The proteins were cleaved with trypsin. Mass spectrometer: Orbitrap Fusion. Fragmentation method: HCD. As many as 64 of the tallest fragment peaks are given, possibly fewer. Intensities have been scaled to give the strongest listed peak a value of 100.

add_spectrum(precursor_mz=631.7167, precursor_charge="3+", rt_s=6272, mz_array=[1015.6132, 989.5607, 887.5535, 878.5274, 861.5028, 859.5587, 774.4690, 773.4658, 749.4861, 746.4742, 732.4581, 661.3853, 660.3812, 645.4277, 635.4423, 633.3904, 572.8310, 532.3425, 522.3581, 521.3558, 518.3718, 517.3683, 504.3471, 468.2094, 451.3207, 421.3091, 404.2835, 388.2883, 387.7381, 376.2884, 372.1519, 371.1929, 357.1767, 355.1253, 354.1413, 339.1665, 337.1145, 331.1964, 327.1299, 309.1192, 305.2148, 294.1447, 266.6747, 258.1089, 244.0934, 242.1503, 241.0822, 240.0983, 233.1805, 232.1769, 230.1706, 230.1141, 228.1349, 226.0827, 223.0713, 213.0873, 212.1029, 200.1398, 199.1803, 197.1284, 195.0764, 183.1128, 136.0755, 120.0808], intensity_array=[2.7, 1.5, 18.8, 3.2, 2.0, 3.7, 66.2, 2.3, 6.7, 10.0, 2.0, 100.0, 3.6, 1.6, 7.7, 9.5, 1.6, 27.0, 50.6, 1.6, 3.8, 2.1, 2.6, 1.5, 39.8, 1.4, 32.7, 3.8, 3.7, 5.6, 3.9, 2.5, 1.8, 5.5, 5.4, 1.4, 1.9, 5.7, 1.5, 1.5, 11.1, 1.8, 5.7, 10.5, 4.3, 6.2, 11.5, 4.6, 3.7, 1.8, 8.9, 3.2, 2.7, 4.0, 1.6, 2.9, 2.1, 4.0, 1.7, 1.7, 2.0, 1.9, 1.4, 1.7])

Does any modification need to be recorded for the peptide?
Modified: yes (a TMTpro tag on the N-terminus and a TMTpro tag on K11).

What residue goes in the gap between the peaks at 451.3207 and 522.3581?
The match is alanine (A): gap 71.0374, residue mass 71.0371.

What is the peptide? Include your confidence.
1. (tmtpro)-VQELIQENLAK(tmtpro): 0.99

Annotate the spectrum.
mz,ion
451.32,y1
522.36,y2
635.44,y3
749.49,y4
878.53,y5
404.28,b1
532.34,b2
661.39,b3
774.47,b4
887.55,b5
1015.61,b6
732.46,y4-NH3
861.50,y5-NH3
989.56,y6-NH3
376.29,a1
504.35,a2
633.39,a3
746.47,a4
859.56,a5
200.14,internal NL-CO
226.08,internal EN-H2O
228.13,internal NL
230.11,internal QE-CO
240.10,internal QE-H2O
242.15,internal IQ
244.09,internal EN
258.11,internal QE
339.17,internal ENL-H2O
354.14,internal QEN-H2O
357.18,internal ENL
371.19,internal QEL
372.15,internal QEN
305.21,tag ion

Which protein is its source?
SET binding factor 2 (Sbf2, A0A8I6A009), residues 500 to 510.

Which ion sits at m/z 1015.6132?
Assignment for m/z 1015.6132: b6, i.e. the first 6 residues (VQELIQ), charge 1+.

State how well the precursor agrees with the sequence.
The calculated m/z equals 631.7149; accordingly, the error equals +2.9 ppm.

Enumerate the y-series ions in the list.
y1, y2, y3, y4 and y5.